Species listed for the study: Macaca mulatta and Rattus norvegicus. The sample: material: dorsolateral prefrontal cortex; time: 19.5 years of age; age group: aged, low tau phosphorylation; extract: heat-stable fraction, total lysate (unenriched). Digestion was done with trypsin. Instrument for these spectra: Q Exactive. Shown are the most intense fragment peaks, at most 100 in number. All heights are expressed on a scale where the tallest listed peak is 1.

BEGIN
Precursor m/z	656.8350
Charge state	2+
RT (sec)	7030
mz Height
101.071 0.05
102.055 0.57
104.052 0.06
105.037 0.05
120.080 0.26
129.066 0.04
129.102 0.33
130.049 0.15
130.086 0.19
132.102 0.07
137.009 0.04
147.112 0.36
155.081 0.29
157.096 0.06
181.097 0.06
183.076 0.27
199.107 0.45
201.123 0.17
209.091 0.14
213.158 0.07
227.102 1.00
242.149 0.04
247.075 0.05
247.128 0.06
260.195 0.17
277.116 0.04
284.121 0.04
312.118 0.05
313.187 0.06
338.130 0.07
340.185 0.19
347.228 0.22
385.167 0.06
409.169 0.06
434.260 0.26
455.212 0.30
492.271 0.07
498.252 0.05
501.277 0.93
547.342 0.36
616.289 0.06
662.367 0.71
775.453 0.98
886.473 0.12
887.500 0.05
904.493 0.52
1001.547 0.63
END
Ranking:
#1 [Gln->pyro-Glu]-QAEPELDLSSIK (confidence 0.99)
Modified residues: cyclisation to pyroglutamate on the N-terminus
Molecular formula: C57H93N13O22
Monoisotopic mass: 1311.6558 Da
Precursor mass error: -0.3 ppm
Share of listed intensity explained: 86%
Bonds covered: 10 of 11
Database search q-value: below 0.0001
What each peak is:
imm Q: 101.071
imm E: 102.055
y1-H2O: 129.102
y1-NH3: 130.086
y1: 147.112
a2: 155.081
b2: 183.076
int. EP-CO: 199.107
int. LS: 201.123
int. EP-H2O: 209.091
int. EP: 227.102
y2: 260.195
a3: 284.121
b3: 312.118
int. PEL: 340.185
y3: 347.228
b4: 409.169
y4: 434.260
int. PELD: 455.212
y9-H2O²⁺: 492.271
y9²⁺: 501.277
y5: 547.342
y6: 662.367
y7: 775.453
y8: 904.493
y9: 1001.547